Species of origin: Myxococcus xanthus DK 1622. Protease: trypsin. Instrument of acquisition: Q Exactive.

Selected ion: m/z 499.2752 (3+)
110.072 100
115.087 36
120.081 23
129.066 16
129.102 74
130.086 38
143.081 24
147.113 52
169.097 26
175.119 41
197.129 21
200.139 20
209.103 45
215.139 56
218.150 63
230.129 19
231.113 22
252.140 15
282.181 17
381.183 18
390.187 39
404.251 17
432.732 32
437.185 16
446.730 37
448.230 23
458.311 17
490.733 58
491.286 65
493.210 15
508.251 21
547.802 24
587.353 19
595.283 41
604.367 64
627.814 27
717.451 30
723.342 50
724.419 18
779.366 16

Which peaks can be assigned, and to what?
imm. H = 110.072, y1-H2O = 129.102, y5 = 491.286, y6 = 604.367, y2 = 218.150, y1 = 147.113, b2 = 209.103, b7 2+ = 390.187, y1-NH3 = 130.086, b8 2+ = 446.730, y7 = 717.451, y2-H2O = 200.139, b7-H2O 2+ = 381.183, y4 = 404.251, b7 = 779.366, b5-H2O 2+ = 252.140

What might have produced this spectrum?
HAKPSEELLSSVAK
Confidence: very strong, 99%

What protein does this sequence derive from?
Phosphoenolpyruvate carboxylase (ppc, Q1D3N4), residues 308 to 321.